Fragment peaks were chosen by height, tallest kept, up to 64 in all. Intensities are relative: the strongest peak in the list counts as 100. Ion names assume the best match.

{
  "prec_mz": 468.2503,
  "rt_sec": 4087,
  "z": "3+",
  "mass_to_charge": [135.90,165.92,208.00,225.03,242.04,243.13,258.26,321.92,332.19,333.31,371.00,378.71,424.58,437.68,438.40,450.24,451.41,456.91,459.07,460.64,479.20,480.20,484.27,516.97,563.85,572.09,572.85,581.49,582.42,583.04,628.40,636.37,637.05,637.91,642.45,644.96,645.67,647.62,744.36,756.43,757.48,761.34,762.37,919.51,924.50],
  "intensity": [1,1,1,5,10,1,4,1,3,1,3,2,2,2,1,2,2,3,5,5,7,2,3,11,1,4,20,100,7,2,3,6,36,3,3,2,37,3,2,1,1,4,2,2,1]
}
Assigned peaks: y3 +GKK 332.19; y4 +F 479.20; y5 +Y 642.45; y6^2 +N 378.71; y8^2 +IY 516.97; y9^2 +E 581.49; y10^2 +Q 645.67; b2 +IQ 242.04; b3 +E 371.00; b4 +I 484.27; b6 +YN 761.34; y2-NH3 258.26; y10-H2O^2 636.37; b2-NH3 225.03; y4 iso1 480.20; b6 iso1 762.37
Potential peptides: {"IQEIYNYFGKK": "secure, 99%"}
PTMs: none
Theoretical neutral mass: 1401.7293 Da
Mass error: -0.1 ppm
Matched intensity: 64%
Backbone bonds with an ion: 8 of 10
Protein match: Triacylglycerol esterase/lipase EstA (Alpha/beta hydrolase family) (HNR31_000822, A0A7V9Z4R9)
Position in protein: 111-121
Protein's organism: Thermaerobacillus caldiproteolyticus
Neutral mass: 1401.729 Da
Order taken from the database: G9-K11

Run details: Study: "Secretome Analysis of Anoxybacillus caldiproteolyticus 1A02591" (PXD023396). Organism of origin: Thermaerobacillus caldiproteolyticus. Experimental condition: strain: 1A02591; material: culture supernatant (secretome); medium: casein medium (0.3% casein, 0.2% yeast extract, artificial seawater, pH 7.5); time: 12 h growth at 55°C; extract: TCA/acetone precipitated proteins, trypsin digest; genome: JAEILW000000000. The protease here was trypsin. Instrument: LTQ Orbitrap Elite; fragmentation: CID. Expect fragment mass errors of up to 0.5 m/z.